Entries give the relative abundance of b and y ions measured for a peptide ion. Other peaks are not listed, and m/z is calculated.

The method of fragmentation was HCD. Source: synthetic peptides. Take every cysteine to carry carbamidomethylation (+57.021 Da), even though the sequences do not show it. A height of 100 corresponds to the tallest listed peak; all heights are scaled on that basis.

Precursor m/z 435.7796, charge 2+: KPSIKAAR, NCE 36
175.119:38 [y1]
226.155:8 [b2]
317.193:13 [y3]
323.206:7 [y6^2]
371.732:29 [y7^2]
445.288:24 [y4]
558.372:10 [y5]
645.404:54 [y6]
742.457:100 [y7]

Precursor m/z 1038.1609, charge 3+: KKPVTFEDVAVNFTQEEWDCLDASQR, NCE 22
175.119:20 [y1]
303.178:17 [y2]
390.210:51 [y3]
461.247:44 [y4]
558.308:26 [b10^2]
576.274:53 [y5]
607.843:20 [b11^2]
664.864:28 [b12^2]
689.358:26 [y6]
738.398:43 [b13^2]
788.922:48 [b14^2]
819.347:20 [y13^2]
849.388:47 [y7]
852.951:49 [b15^2]
917.473:74 [b16^2]
964.415:96 [y8]
981.994:100 [b17^2]
1075.034:58 [b18^2]
1150.495:81 [y9]
1269.104:20 [b21^2]
1279.537:43 [y10]
1326.618:25 [b22^2]
1408.580:42 [y11]
1536.638:26 [y12]

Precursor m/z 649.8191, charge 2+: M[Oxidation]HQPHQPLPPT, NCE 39
120.066:1 [y1]
217.118:81 [y2]
285.102:20 [b2]
314.171:100 [y3]
324.140:4 [b5^2]
388.169:33 [b6^2]
413.160:24 [b3]
427.255:1 [y4]
436.695:4 [b7^2]
493.237:4 [b8^2]
510.213:1 [b4]
524.308:1 [y5]
541.764:1 [b9^2]
647.272:12 [b5]
775.330:12 [b6]
872.383:1 [b7]
886.478:1 [y8]
985.467:5 [b8]

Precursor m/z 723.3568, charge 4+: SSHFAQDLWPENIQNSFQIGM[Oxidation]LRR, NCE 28
175.119:1 [y1]
312.130:2 [b3]
387.164:3 [b7^2]
443.706:4 [b8^2]
459.199:3 [b4]
530.236:3 [b5]
536.746:11 [b9^2]
562.306:1 [y9^2]
585.272:1 [b10^2]
606.981:66 [y15^3]
619.327:3 [y10^2]
658.294:4 [b6]
669.007:10 [y16^3]
683.356:8 [y11^2]
706.815:1 [b12^2]
739.898:5 [y12^2]
763.357:1 [b13^2]
773.321:16 [b7]
796.920:15 [y13^2]
860.432:1 [y21^3]
861.441:8 [y14^2]
886.405:44 [b8]
909.968:100 [y15^2]
1003.007:4 [y16^2]
1072.485:15 [b9]

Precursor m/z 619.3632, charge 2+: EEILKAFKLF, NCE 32
166.086:28 [y1]
259.092:100 [b2]
279.170:44 [y2]
372.177:47 [b3]
377.237:7 [y6^2]
407.265:17 [y3]
433.779:7 [y7^2]
480.282:3 [b8^2]
485.261:9 [b4]
490.321:18 [y8^2]
536.824:30 [b9^2]
554.334:14 [y4]
554.842:5 [y9^2]
613.356:4 [b5]
625.371:20 [y5]
684.393:25 [b6]
753.466:45 [y6]
831.461:26 [b7]
866.550:34 [y7]
959.556:17 [b8]
979.634:12 [y8]
1072.640:5 [b9]

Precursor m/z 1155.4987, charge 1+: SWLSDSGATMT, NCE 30
251.106:8 [y2]
274.119:100 [b2]
387.203:32 [b3]
589.262:12 [b5]
676.294:8 [b6]
804.352:9 [b8]

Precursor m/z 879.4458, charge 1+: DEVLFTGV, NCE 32
118.086:2 [y1]
175.108:3 [y2]
245.077:82 [b2]
276.155:11 [y3]
344.145:100 [b3]
423.224:3 [y4]
457.229:18 [b4]

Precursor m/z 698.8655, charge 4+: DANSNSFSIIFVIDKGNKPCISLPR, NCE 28
175.119:23 [y1]
187.071:42 [b2]
272.172:8 [y2]
301.114:24 [b3]
388.146:15 [b4]
421.731:11 [y7^2]
423.908:9 [y11^3]
472.288:10 [y4]
499.945:7 [y13^3]
571.311:21 [y10^2]
581.991:13 [y15^3]
619.685:22 [y16^3]
635.358:25 [y11^2]
657.380:11 [y17^3]
683.353:10 [b19^3]
686.391:71 [y18^3]
692.872:38 [y12^2]
735.414:93 [y19^3]
745.403:8 [y6]
749.414:59 [y13^2]
764.424:71 [y20^3]
798.948:38 [y14^2]
802.438:44 [y21^3]
831.449:45 [y22^3]
842.455:49 [y7]
869.464:24 [y23^3]
872.482:100 [y15^2]
929.024:86 [y16^2]
970.550:7 [y8]
985.566:29 [y17^2]
1029.082:64 [y18^2]
1102.617:21 [y19^2]
1146.133:25 [y20^2]
1203.154:12 [y21^2]

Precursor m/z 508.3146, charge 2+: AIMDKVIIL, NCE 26
132.102:40 [y1]
185.128:41 [b2]
245.186:30 [y2]
316.169:2 [b3]
329.683:1 [b6^2]
358.270:1 [y3]
386.225:4 [b7^2]
416.254:6 [y7^2]
431.196:2 [b4]
442.767:1 [b8^2]
472.796:2 [y8^2]
559.291:5 [b5]
585.433:2 [y5]
658.359:29 [b6]
771.443:100 [b7]
831.501:87 [y7]
884.527:43 [b8]

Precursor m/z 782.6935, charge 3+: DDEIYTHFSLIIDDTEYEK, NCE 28
147.113:17 [y1]
231.061:22 [b2]
276.155:5 [y2]
360.104:35 [b3]
439.219:12 [y3]
473.188:7 [b4]
506.727:8 [y8^2]
554.733:6 [b9^2]
563.269:3 [y9^2]
568.261:7 [y4]
611.275:7 [b10^2]
669.309:17 [y5]
784.336:31 [y6]
805.391:9 [y13^2]
874.358:3 [b7]
899.363:98 [y7]
937.446:23 [y15^2]
993.988:11 [y16^2]
1012.447:100 [y8]
1021.426:9 [b8]
1058.510:11 [y17^2]
1108.458:27 [b9]
1125.531:20 [y9]
1221.542:44 [b10]
1325.647:3 [y11]
1334.626:28 [b11]

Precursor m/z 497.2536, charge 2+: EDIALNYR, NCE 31
175.119:7 [y1]
245.077:27 [b2]
338.182:9 [y2]
358.161:5 [b3]
375.219:1 [y6^2]
429.198:3 [b4]
452.225:41 [y3]
565.309:66 [y4]
636.346:100 [y5]
749.430:23 [y6]
864.457:7 [y7]

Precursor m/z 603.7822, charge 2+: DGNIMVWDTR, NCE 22
173.056:4 [b2]
175.119:2 [y1]
276.167:14 [y2]
287.099:55 [b3]
391.194:11 [y3]
400.183:25 [b4]
404.195:1 [y6^2]
460.737:1 [y7^2]
517.758:2 [y8^2]
531.223:12 [b5]
546.269:1 [y9^2]
577.273:50 [y4]
630.292:11 [b6]
676.341:52 [y5]
807.382:100 [y6]
816.371:2 [b7]
920.466:15 [y7]
931.398:1 [b8]

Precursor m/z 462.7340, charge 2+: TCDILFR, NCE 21
175.119:5 [y1]
262.086:39 [b2]
322.187:13 [y2]
377.113:18 [b3]
412.210:23 [y6^2]
435.271:21 [y3]
490.197:7 [b4]
548.355:17 [y4]
603.281:2 [b5]
663.382:100 [y5]
750.349:1 [b6]
823.413:11 [y6]